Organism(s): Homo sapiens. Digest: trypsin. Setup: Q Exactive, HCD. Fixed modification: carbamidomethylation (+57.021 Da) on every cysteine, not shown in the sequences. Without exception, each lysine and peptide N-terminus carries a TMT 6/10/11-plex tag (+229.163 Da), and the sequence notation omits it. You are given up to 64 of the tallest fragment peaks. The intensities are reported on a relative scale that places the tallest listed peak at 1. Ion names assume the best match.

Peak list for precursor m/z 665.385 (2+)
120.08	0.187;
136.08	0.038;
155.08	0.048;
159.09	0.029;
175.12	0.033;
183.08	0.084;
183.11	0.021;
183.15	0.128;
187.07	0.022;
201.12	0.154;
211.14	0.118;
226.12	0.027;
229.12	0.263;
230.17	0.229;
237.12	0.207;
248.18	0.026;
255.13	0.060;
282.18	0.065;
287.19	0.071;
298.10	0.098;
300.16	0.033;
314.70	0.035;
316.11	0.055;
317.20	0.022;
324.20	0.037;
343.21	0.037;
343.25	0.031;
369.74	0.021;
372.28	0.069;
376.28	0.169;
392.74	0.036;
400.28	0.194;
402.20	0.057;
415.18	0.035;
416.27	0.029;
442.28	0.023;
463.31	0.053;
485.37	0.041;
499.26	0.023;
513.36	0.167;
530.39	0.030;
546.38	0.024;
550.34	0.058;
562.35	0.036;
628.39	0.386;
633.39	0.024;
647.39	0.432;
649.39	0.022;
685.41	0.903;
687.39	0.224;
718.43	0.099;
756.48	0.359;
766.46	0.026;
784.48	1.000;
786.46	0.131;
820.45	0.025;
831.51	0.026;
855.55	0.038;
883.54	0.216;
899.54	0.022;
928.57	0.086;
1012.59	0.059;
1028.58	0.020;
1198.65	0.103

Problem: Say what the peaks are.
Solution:
* 287.19 = b1+
* 400.28 = b2+
* 513.36 = b3+
* 628.39 = b4+
* 685.41 = b5+
* 784.48 = b6+
* 883.54 = b7+
* 1012.59 = b8+
* 1198.65 = b10+
* 229.12 = y2-H2O+
* 300.16 = y3-H2O+
* 766.46 = b6-H2O+
* 372.28 = a2+
* 485.37 = a3+
* 756.48 = a6+
* 855.55 = a7+
* 187.07 = int. AD
* 298.10 = int. EAD-H2O
* 316.11 = int. EAD
* 415.18 = int. VEAD
* 230.17 = whole tag

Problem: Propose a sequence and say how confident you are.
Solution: GLIDGVVEADL
Confidence in the match: 90%

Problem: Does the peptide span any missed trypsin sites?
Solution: None.

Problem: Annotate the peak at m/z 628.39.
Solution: The peak at m/z 628.39 comes from b4+, that is, the first 4 residues (GLID), charge 1+.